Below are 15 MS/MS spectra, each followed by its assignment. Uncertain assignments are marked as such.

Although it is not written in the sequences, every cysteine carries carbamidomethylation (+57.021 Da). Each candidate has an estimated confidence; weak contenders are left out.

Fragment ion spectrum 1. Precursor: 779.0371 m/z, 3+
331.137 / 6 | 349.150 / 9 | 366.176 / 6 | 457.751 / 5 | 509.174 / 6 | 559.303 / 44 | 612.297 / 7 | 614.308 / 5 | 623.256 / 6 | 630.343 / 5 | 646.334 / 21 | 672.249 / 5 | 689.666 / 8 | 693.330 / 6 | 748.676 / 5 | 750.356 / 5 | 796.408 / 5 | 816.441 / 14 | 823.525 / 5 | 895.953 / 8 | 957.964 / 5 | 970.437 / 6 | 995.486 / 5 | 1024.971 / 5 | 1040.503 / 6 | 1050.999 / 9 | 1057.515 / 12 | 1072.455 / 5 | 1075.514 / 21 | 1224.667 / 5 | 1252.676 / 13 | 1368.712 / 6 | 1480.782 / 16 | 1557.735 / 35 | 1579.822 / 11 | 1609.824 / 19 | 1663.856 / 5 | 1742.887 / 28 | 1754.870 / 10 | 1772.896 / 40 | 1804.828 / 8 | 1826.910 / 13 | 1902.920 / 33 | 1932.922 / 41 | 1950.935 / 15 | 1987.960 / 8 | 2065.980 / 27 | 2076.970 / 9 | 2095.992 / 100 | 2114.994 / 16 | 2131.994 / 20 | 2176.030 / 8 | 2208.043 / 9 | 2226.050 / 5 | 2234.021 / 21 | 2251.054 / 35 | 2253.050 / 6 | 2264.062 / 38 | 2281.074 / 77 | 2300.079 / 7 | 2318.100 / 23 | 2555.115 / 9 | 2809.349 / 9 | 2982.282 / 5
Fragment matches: {"y13": 1663.856, "y14": 1826.910, "y16²⁺": 1075.514, "b3": 349.150, "b4": 509.174, "b5": 672.249, "y16-H2O": 2131.994, "b3-H2O": 331.137}
Putative peptide: GQYCYELDEK(hex)AVRPGYPK (0.25)

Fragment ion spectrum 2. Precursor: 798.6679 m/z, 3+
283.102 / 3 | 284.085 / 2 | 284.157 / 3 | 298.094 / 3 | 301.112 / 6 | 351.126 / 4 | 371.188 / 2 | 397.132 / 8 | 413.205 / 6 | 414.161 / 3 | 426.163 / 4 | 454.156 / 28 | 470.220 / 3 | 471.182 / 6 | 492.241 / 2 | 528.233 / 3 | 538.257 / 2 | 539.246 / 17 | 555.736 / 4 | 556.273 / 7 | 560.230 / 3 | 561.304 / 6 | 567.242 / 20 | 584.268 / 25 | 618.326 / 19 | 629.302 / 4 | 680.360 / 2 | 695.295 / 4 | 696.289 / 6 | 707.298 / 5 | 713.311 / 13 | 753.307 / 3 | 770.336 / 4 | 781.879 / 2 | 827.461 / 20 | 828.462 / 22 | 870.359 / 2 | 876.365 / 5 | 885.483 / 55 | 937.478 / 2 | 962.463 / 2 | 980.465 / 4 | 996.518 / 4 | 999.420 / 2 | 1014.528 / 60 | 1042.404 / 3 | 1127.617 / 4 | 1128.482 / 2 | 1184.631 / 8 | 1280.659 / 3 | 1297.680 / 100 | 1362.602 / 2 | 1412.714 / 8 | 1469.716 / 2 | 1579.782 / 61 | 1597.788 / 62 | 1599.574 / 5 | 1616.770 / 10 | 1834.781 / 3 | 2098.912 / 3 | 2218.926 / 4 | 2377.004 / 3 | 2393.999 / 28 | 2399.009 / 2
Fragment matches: {"y4": 492.241, "y5": 629.302, "y7": 876.365, "y9²⁺": 555.736, "y15": 1834.781, "y16²⁺": 999.420, "b2": 298.094, "b4": 560.230, "b5": 707.298, "b6": 870.359, "b8": 1042.404, "precursor": 2393.999}
Putative peptide: HCVYFYGDEISFSCHETSR (0.90)

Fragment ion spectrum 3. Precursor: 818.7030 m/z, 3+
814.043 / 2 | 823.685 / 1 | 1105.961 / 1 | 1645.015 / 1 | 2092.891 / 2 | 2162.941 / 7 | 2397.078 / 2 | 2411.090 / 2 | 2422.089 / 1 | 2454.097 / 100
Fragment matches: {"y19": 2162.941, "b19²⁺": 1105.961, "precursor": 2454.097}
Putative peptide: YKAAFTECCQAADKAACLLPK with a calcium ion in place of two protons (+37.947 Da) (unlocalised) (0.40)

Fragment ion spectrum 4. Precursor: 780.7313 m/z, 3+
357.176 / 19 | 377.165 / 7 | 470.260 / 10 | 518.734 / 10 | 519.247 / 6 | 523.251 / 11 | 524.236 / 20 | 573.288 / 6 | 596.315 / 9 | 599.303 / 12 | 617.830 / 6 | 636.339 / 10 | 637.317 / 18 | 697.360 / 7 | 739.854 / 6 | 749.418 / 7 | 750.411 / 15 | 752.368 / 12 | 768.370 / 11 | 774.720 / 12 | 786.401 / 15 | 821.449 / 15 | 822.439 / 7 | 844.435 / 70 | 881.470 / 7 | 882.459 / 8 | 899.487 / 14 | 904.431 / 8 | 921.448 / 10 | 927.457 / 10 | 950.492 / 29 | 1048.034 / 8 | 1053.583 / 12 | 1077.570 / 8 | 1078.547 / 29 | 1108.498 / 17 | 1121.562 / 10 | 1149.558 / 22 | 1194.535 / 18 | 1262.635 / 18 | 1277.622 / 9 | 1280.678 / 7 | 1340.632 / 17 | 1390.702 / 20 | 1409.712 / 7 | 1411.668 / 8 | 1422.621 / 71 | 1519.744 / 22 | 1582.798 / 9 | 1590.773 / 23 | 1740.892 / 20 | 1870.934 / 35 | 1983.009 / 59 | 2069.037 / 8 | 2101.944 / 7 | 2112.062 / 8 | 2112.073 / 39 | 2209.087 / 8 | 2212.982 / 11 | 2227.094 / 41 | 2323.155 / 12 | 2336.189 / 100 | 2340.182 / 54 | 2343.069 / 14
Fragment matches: {"y3": 377.165, "y4": 524.236, "y5": 637.317, "y6": 750.411, "y7": 821.449, "y8": 950.492, "y9": 1078.547, "y10²⁺": 596.315, "y16": 1870.934, "y18": 2112.062, "y19": 2227.094, "b3": 357.176, "b4": 470.260, "b5": 599.303, "b9²⁺": 518.734, "b10": 1149.558, "b11": 1262.635, "b12": 1390.702, "b13": 1519.744, "b14": 1590.773, "y16-NH3²⁺": 927.457, "y18-NH3²⁺": 1048.034, "y19-H2O": 2209.087, "a10": 1121.562, "precursor-H2O³⁺": 774.720, "precursor": 2340.182}
Putative peptide: IDQLEGDHQLIQEALIFDN(deam)K (0.95)

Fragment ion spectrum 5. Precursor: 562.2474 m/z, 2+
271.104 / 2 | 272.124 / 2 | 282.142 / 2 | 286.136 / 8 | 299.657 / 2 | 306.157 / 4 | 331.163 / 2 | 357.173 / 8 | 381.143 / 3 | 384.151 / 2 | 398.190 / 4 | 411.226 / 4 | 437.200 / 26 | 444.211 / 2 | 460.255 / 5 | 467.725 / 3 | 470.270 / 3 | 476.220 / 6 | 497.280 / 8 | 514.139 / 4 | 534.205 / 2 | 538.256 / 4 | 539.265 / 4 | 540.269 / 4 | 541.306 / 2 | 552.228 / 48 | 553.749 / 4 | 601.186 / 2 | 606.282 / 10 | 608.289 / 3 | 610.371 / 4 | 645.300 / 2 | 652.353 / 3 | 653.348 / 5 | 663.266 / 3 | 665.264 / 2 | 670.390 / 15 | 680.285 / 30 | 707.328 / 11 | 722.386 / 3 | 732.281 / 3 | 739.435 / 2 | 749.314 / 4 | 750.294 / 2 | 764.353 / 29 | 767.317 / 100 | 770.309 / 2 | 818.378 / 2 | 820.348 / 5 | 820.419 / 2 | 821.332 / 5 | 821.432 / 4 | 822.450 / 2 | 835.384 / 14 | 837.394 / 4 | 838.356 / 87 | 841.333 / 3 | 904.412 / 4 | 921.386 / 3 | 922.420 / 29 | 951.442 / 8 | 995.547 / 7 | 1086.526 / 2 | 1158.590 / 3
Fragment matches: {"y2": 306.157, "y3": 437.200, "y4": 552.228, "y5": 680.285, "y6": 767.317, "y7": 838.356, "y8": 951.442, "y8²⁺": 476.220, "b3": 286.136, "b4": 357.173, "b5": 444.211, "y5-NH3": 663.266, "y6-H2O": 749.314, "y6-NH3": 750.294, "y7-H2O": 820.348, "y7-NH3": 821.332}
Putative peptide: GDIASQN(deam)MMR (0.99)

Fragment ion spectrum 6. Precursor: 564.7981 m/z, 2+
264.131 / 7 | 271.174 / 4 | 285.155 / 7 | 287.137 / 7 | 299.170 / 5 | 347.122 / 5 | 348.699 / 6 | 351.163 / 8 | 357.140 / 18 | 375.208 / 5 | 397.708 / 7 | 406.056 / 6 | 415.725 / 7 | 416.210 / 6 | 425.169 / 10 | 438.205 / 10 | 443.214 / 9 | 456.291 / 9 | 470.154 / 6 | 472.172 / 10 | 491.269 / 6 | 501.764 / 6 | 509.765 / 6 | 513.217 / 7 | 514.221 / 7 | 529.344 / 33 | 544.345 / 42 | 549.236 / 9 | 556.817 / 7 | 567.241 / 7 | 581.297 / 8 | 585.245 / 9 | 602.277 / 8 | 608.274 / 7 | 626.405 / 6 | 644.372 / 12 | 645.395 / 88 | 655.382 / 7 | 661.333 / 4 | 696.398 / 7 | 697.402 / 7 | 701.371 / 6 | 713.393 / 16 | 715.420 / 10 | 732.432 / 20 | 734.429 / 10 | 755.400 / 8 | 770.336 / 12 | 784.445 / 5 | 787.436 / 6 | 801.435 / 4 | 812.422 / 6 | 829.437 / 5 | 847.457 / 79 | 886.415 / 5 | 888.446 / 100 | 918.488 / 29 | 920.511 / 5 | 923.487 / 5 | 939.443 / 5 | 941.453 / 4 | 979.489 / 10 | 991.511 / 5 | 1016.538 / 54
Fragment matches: {"y5": 544.345, "y6": 645.395, "y7": 732.432, "y8": 829.437, "b6": 585.245, "b8": 770.336, "y4-NH3": 456.291, "y8-NH3": 812.422, "y10-H2O²⁺": 491.269, "b6-H2O": 567.241, "TAN internal": 287.137, "ANL internal": 299.170, "AN(-nh3)ST internal": 357.140}
Putative peptide: EVAN(-nh3)STANLVK (0.75)

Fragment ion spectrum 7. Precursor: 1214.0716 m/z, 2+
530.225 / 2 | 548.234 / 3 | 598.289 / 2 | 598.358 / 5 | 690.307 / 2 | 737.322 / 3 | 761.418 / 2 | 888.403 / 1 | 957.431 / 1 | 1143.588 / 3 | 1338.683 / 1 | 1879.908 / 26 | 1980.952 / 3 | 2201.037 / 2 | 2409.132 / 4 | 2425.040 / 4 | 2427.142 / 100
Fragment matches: {"y6": 598.358, "y7": 761.418, "y11": 1143.588, "y19": 1879.908, "y20": 1980.952, "y22": 2201.037, "b5": 548.234, "b5-H2O": 530.225, "precursor": 2427.142}
Putative peptide: EPGYTPPGAGN(deam)QNPPGMYPVTGPK (0.45) or EPGYTPPGAGNQN(deam)PPGMYPVTGPK (0.20) or EPGYTPPGAGNQ(deam)NPPGMYPVTGPK (0.15)

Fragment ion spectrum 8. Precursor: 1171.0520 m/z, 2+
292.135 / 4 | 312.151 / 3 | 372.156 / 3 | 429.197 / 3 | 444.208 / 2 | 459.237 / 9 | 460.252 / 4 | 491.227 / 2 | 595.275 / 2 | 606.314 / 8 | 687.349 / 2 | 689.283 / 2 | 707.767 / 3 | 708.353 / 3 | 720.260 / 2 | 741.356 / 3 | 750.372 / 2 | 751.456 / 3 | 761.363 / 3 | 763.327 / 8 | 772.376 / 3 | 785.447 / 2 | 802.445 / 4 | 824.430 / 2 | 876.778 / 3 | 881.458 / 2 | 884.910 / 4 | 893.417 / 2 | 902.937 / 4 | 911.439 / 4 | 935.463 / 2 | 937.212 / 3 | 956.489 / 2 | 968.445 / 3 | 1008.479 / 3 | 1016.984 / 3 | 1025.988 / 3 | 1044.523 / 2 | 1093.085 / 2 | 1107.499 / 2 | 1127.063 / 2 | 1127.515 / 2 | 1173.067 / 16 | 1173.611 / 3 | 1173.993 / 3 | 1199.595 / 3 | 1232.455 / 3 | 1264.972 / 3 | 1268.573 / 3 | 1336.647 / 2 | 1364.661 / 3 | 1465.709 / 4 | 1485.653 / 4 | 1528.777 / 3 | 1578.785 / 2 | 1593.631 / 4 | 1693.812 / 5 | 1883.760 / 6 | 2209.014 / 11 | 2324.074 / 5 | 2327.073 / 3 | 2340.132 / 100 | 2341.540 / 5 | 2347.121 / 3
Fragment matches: {"y2": 292.135, "y6": 763.327, "y16²⁺": 935.463, "b9": 1008.479, "b12": 1364.661, "b13": 1465.709, "b14": 1578.785, "b15": 1693.812, "b7-H2O": 761.363, "b16-H2O²⁺": 902.937, "b18-NH3²⁺": 1016.984}
Putative peptide: EENVGLHQTLDQTLN(deam)ELNCI (0.45) or EENVGLHQTLDQTLNELN(deam)CI (0.45)

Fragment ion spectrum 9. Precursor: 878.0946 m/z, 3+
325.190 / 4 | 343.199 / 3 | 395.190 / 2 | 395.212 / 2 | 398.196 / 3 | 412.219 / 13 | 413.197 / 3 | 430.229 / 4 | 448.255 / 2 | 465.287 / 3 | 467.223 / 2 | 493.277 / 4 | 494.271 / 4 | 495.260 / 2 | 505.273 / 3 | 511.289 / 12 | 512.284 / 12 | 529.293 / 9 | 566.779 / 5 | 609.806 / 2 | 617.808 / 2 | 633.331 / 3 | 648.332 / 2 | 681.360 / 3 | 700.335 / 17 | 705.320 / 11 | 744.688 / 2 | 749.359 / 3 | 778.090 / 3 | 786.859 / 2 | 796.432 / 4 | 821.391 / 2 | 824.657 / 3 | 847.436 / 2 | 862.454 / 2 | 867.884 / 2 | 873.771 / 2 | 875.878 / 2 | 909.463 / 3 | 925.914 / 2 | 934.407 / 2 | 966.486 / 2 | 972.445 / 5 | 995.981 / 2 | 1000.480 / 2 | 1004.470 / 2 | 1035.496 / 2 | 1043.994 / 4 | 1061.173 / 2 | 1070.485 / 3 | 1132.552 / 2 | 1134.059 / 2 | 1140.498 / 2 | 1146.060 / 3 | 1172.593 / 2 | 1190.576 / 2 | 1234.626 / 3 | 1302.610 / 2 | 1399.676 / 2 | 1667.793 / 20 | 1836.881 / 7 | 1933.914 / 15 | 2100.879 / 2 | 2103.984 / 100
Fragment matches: {"y5": 505.273, "y7": 633.331, "y11": 1035.496, "y12": 1132.552, "y12²⁺": 566.779, "y14": 1302.610, "y15": 1399.676, "y15²⁺": 700.335, "y20": 1836.881, "y21": 1933.914, "y22²⁺": 995.981, "y23": 2103.984, "b3": 343.199, "b4": 430.229, "b5": 529.293, "b8": 796.432, "b9": 909.463, "b10": 966.486, "y23-NH3²⁺": 1043.994, "b3-H2O": 325.190, "b4-H2O": 412.219, "b4-NH3": 413.197, "b5-H2O": 511.289, "b7-H2O": 681.360}
Putative peptide: QTISVP(ox)GPP(ox)GPP(ox)GPP(ox)GPPGTM(ox)GASSGVR (0.60) or QTISVP(ox)GPP(ox)GP(ox)PGPP(ox)GPP(ox)GTMGASSGVR (0.10)

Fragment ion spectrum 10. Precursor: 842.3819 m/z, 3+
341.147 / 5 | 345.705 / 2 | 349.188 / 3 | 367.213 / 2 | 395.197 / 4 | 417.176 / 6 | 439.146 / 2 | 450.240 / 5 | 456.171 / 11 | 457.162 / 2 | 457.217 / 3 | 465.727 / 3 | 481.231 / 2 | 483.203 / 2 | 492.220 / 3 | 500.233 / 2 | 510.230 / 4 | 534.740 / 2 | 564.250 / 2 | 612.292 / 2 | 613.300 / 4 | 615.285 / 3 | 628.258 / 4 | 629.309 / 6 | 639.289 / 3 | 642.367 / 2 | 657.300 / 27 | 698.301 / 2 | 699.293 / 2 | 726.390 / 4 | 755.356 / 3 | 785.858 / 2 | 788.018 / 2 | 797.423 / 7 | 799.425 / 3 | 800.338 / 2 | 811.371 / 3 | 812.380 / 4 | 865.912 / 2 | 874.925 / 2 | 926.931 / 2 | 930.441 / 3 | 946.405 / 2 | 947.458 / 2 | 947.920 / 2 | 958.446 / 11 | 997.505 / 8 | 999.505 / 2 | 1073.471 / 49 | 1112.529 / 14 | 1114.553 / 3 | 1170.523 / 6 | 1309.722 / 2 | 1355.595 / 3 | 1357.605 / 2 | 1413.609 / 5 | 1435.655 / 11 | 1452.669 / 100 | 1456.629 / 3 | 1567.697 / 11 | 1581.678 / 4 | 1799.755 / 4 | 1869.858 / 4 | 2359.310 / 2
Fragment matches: {"y3": 349.188, "y4": 450.240, "y5": 613.300, "y6": 726.390, "y7": 797.423, "y9": 997.505, "y10": 1112.529, "y13": 1452.669, "y14": 1567.697, "b5": 510.230, "b6": 657.300, "b8": 811.371, "b9": 958.446, "b10": 1073.471, "b11": 1170.523, "b13": 1413.609, "b15²⁺": 800.338, "b17": 1799.755, "y11-NH3²⁺": 612.292, "y13-NH3": 1435.655, "b5-H2O": 492.220, "b6-H2O": 639.289, "b13-H2O²⁺": 698.301, "b15-H2O": 1581.678, "b18-H2O²⁺": 947.920, "a6": 629.309, "PN(deam)Q internal": 341.147, "DFPG internal": 417.176, "DPN(deam)Q internal": 456.171}
Putative peptide: GSIHDFPGFDPN(deam)QDAEALYTAMK (0.55) or GSIHDFPGFDPNQ(deam)DAEALYTAMK (0.45)

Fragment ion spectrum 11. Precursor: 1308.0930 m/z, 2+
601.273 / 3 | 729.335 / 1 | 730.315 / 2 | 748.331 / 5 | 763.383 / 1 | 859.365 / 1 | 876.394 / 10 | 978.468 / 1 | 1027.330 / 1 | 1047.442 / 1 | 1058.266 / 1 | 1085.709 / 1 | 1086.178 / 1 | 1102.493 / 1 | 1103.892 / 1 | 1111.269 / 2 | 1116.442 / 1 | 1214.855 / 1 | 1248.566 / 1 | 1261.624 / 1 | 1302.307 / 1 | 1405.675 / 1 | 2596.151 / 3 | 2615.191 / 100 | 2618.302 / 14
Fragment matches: {"y9": 978.468, "b5": 601.273, "b6": 748.331, "b7": 876.394, "b6-H2O": 730.315, "b7-NH3": 859.365, "precursor": 2615.191}
Putative peptide: CPETLFQPSFIGMESAGIHETTY (0.60)

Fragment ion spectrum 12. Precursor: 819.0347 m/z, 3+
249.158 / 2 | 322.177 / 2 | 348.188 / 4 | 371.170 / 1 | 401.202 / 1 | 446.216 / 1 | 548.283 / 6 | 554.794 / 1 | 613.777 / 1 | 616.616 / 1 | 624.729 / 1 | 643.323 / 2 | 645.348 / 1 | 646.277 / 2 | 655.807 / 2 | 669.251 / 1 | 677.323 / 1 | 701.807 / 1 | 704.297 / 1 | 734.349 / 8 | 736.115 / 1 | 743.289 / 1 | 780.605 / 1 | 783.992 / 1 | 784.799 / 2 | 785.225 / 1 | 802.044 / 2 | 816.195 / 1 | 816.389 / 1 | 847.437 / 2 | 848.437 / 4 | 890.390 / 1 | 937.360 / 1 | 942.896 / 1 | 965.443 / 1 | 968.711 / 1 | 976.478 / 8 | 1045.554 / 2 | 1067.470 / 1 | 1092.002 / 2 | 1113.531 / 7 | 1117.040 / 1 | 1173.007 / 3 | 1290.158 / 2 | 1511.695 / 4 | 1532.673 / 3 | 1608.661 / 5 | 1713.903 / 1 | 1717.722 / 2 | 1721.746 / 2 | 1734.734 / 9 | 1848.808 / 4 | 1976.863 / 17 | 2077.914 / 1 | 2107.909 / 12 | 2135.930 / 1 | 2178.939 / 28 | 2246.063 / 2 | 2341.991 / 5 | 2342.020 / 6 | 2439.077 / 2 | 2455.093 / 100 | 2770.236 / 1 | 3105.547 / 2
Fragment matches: {"y4": 548.283, "y5": 677.323, "y6": 734.349, "y7": 847.437, "y8": 976.478, "y9": 1113.531, "y13": 1532.673, "y15": 1734.734, "y17": 1976.863, "y18": 2107.909, "y19": 2178.939, "y20": 2341.991, "b3": 348.188, "b14": 1608.661, "b15": 1721.746, "b19²⁺": 1067.470, "y15-NH3": 1717.722, "a2": 249.158, "precursor": 2455.093}
Putative peptide: IYAMEISDNPGEHELGEPEFR plus a sodium ion in place of a proton (+21.982 Da), site not determined (0.90)

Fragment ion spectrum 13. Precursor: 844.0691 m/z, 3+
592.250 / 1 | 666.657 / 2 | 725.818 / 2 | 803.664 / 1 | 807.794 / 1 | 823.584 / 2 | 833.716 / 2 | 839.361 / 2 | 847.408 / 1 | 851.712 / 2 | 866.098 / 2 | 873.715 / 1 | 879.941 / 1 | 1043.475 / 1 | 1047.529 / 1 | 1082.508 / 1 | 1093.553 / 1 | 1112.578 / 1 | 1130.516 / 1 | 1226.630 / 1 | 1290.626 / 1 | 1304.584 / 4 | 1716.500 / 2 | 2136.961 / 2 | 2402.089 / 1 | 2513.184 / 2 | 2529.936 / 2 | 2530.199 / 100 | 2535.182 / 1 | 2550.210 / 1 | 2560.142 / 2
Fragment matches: {"y12": 1304.584, "y22": 2402.089, "b11": 1226.630, "y19-NH3²⁺": 1043.475, "precursor": 2530.199}
Putative peptide: KIDAAQNWLADPNGGPEGEEQIR with a sodium ion in place of a proton (+21.982 Da) (unlocalised) (0.40)

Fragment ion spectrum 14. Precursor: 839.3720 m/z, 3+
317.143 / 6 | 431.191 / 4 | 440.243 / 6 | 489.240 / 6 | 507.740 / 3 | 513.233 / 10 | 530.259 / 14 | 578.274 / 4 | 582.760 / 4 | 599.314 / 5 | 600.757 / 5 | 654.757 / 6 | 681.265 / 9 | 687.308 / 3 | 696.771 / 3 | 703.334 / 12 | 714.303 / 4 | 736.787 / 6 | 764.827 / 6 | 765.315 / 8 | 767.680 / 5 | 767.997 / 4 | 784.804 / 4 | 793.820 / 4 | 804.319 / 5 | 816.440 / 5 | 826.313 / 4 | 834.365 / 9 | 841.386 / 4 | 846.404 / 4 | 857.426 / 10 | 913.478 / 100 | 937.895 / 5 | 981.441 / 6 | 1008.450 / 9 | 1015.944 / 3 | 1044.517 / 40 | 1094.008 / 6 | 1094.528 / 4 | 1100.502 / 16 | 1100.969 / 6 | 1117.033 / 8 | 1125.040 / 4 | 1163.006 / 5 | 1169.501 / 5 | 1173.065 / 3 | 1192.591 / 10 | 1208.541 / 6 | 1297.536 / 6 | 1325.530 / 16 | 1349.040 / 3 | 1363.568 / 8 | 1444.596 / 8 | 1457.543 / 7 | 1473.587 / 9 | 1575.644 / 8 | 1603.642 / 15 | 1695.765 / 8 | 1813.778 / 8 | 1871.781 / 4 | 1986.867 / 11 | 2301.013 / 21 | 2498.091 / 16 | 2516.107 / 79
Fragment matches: {"y4": 489.240, "y6": 703.334, "y8": 913.478, "y9": 1044.517, "y16": 1986.867, "y18²⁺": 1100.502, "y19": 2301.013, "y19³⁺": 767.680, "b3": 317.143, "b4": 431.191, "b5": 530.259, "b11": 1325.530, "b13": 1603.642, "b15": 1813.778, "y14-NH3": 1695.765, "b5-NH3": 513.233, "a11": 1297.536, "a13": 1575.644, "precursor": 2516.107}
Putative peptide: TNTNVNCPIECFMPLDVQADR + a sodium ion in place of a proton (+21.982 Da) (site open) (0.90)

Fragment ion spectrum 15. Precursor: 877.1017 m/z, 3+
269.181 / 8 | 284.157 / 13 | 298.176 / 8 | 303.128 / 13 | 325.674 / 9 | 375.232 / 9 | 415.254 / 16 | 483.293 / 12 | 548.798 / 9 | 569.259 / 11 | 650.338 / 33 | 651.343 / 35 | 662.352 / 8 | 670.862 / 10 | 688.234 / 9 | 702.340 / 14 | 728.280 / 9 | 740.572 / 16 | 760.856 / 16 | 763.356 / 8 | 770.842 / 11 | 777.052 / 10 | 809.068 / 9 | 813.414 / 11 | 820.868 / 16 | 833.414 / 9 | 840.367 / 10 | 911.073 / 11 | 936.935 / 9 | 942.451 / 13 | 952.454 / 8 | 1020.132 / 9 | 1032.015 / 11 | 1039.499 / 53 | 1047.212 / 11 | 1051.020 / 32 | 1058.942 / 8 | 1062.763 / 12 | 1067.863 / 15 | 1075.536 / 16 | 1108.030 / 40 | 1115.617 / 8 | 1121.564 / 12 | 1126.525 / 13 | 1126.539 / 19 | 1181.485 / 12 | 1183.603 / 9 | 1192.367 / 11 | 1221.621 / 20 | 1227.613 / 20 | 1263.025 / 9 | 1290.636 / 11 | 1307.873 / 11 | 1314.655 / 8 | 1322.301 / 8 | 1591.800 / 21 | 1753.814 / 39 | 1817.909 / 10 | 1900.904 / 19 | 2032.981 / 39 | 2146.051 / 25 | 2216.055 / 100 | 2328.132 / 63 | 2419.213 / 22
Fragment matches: {"y6": 650.338, "y6²⁺": 325.674, "y7": 813.414, "y8": 942.451, "y9": 1039.499, "y10": 1126.525, "y14²⁺": 820.868, "y15": 1753.814, "y16": 1900.904, "y18²⁺": 1051.020, "y19²⁺": 1108.030, "y20": 2328.132, "b4": 415.254, "b11": 1227.613, "b3-H2O": 284.157}
Putative peptide: STLINSLFLTDLYSPEYPGPSHR plus a sodium ion in place of a proton (+21.982 Da), site not determined (0.90)

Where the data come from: The sample is from Homo sapiens. Protease: trypsin. These spectra were measured on timsTOF Pro. Note that fragments of known charge are reported as if singly charged.